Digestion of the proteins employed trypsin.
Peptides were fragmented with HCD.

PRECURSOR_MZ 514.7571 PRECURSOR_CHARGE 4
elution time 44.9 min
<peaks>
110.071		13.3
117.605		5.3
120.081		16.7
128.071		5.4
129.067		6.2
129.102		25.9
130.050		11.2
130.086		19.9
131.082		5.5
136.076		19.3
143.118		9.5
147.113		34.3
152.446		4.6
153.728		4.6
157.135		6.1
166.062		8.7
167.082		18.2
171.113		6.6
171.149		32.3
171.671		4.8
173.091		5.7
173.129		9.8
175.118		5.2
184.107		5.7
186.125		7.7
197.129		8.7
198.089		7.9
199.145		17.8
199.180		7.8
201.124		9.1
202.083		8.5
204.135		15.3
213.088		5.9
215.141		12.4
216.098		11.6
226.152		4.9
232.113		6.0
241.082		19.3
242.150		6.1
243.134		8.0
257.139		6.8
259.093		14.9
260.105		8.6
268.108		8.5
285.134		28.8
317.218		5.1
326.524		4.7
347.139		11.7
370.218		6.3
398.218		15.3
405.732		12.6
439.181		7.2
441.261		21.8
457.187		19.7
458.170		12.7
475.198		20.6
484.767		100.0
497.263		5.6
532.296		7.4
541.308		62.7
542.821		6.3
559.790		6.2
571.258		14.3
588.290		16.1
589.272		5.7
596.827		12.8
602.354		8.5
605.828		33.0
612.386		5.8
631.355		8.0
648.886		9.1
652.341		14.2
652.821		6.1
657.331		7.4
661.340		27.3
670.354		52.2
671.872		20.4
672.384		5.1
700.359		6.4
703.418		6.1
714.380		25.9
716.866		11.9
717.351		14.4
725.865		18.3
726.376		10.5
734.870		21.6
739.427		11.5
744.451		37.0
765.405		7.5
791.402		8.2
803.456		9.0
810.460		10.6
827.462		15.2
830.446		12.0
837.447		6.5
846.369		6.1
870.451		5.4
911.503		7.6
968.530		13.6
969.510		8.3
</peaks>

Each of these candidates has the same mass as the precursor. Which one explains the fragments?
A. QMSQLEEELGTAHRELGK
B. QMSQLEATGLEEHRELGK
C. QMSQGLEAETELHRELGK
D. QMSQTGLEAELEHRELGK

A, i.e. QMSQLEEELGTAHRELGK. Looking at matched b and y ions, we get 21 for A, 13 for B, 10 for C and 10 for D.

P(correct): 99%
Fragment annotation: 110.071 is immonium H; 129.102 is y1-H2O; 130.086 is y1-NH3; 143.118 is internal LG-CO; 147.113 is y1; 171.113 is internal LG; 173.091 is internal TA; 186.125 is y2-H2O; 198.089 is internal SQ-H2O; 204.135 is y2; 215.141 is internal LE-CO; 216.098 is internal SQ; 232.113 is a2; 241.082 is internal EE-H2O; 242.150 is internal QL; 243.134 is internal LE; 259.093 is internal EE; 260.105 is b2; 317.218 is y3; 347.139 is b3; 370.218 is y6++; 405.732 is y7++; 457.187 is b4-H2O; 458.170 is b4-NH3; 475.198 is b4; 484.767 is y9++; 532.296 is y10-H2O++; 541.308 is y10++; 571.258 is b5-NH3; 588.290 is b5; 596.827 is y11-H2O++; 602.354 is y5; 605.828 is y11++; 661.340 is y12-H2O++; 670.354 is y12++; 725.865 is y13-H2O++; 734.870 is y13++; 739.427 is y6; 791.402 is y14++; 810.460 is y7; 846.369 is b7; 911.503 is y8; 968.530 is y9